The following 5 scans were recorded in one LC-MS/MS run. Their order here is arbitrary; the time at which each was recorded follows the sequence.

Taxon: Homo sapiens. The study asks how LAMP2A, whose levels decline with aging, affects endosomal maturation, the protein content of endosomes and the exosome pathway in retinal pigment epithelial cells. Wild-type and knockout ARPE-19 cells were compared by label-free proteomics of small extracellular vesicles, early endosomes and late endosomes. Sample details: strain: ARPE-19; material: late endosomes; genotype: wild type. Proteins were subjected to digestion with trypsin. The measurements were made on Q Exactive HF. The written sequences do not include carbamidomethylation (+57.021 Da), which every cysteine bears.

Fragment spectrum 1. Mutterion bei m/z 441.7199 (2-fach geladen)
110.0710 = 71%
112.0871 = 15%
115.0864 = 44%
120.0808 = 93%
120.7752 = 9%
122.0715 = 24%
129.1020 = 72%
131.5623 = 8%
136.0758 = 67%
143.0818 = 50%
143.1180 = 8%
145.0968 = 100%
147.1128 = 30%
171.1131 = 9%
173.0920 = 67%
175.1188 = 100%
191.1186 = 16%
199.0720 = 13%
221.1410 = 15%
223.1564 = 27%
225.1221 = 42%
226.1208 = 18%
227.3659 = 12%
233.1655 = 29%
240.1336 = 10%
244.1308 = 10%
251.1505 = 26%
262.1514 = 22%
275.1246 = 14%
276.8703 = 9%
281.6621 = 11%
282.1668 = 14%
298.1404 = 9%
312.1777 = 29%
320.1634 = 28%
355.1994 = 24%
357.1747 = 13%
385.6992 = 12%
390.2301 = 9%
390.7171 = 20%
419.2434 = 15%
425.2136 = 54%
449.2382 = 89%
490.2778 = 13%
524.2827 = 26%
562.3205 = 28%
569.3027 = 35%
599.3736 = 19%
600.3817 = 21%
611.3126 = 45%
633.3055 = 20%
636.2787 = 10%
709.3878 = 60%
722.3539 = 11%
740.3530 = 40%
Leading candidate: AAESVYSR, probability 0.99
What each peak is: y1+ = 175.1188 | y2+ = 262.1514 | y3+ = 425.2136 | y4+ = 524.2827 | y5+ = 611.3126 | y6+ = 740.3530 | b2+ = 143.0818 | y6-H2O+ = 722.3539 | a2+ = 115.0864 | a3+ = 244.1308 | imm(R-NH3) = 112.0871 | imm(Y) = 136.0758
RT (min): 19.5

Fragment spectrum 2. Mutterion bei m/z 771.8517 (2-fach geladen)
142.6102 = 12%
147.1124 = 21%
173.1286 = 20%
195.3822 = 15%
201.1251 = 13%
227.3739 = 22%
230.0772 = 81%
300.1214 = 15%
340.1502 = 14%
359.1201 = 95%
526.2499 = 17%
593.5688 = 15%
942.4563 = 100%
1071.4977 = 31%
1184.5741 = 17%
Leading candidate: NDEIEPTAFSYEK, probability 0.99
What each peak is: y1+ = 147.1124 | y4+ = 526.2499 | y8+ = 942.4563 | y9+ = 1071.4977 | y10+ = 1184.5741 | b2+ = 230.0772 | b3+ = 359.1201
RT (min): 42.5

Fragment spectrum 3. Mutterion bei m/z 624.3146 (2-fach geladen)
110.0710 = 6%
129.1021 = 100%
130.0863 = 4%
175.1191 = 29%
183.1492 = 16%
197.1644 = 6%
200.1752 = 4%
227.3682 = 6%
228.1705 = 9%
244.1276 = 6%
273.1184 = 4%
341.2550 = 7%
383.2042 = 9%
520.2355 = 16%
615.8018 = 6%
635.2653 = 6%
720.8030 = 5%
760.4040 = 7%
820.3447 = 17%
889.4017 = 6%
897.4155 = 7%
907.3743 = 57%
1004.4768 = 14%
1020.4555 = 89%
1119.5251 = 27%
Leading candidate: KVLSGQDTEDR, probability 0.99
What each peak is: y1+ = 175.1191 | y4+ = 520.2355 | y5+ = 635.2653 | y7+ = 820.3447 | y8+ = 907.3743 | y9+ = 1020.4555 | y10+ = 1119.5251 | b2+ = 228.1705 | b3+ = 341.2550 | y2-NH3+ = 273.1184 | a2+ = 200.1752 | prec-NH3++ = 615.8018
RT (min): 17.9

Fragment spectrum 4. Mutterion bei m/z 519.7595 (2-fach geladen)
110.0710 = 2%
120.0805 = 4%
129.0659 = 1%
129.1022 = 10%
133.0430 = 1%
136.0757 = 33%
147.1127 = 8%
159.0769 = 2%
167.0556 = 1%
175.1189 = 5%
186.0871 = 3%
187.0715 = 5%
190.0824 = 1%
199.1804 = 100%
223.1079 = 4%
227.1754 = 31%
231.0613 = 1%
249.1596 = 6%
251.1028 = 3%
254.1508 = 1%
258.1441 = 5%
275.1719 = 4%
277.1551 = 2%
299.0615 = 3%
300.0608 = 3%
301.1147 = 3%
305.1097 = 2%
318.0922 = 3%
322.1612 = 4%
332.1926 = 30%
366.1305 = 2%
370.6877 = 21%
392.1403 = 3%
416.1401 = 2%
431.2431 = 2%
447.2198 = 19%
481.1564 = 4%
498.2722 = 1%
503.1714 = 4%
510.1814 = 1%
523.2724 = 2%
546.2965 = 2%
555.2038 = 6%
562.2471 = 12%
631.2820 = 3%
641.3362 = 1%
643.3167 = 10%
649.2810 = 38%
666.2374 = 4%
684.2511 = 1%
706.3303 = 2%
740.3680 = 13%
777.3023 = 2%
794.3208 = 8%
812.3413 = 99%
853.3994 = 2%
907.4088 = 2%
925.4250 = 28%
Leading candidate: ILYSDDGQK, probability 0.99
What each peak is: y1+ = 147.1127 | y2+ = 275.1719 | y3+ = 332.1926 | y4+ = 447.2198 | y5+ = 562.2471 | y6+ = 649.2810 | y7+ = 812.3413 | y8+ = 925.4250 | b2+ = 227.1754 | y1-H2O+ = 129.1022 | y2-NH3+ = 258.1441 | y8-H2O+ = 907.4088 | a2+ = 199.1804 | int GQ = 186.0871 | int YS-CO = 223.1079 | int DD = 231.0613 | int LY-CO = 249.1596 | int YS = 251.1028 | int LY = 277.1551 | int DGQ = 301.1147 | int SDD = 318.0922 | int YSD = 366.1305 | int DDGQ = 416.1401 | int YSDD = 481.1564 | imm(Y) = 136.0757
RT (min): 22.8

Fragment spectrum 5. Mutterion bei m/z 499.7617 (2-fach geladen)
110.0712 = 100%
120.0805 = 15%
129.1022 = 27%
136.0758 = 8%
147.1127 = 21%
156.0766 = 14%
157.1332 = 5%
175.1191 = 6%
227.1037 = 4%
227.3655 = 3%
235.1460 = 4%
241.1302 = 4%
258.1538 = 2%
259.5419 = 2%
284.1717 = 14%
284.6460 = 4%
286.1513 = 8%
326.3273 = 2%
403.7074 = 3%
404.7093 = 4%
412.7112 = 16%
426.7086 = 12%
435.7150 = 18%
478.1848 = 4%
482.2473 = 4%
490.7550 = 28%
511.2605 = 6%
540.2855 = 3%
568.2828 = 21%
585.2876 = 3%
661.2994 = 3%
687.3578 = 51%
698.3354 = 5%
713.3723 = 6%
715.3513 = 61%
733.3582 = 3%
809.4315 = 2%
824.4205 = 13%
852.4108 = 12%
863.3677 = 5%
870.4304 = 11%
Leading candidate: REPQGFHK, probability 0.98
What each peak is: y1+ = 147.1127 | y2+ = 284.1717 | y6+ = 713.3723 | b2+ = 286.1513 | b4+ = 511.2605 | b5+ = 568.2828 | b5++ = 284.6460 | b6+ = 715.3513 | b7+ = 852.4108 | b7++ = 426.7086 | y1-H2O+ = 129.1022 | a2+ = 258.1538 | a5+ = 540.2855 | a6+ = 687.3578 | a7+ = 824.4205 | prec-H2O++ = 490.7550 | int EP = 227.1037 | imm(H) = 110.0712 | imm(F) = 120.0805
RT (min): 17.2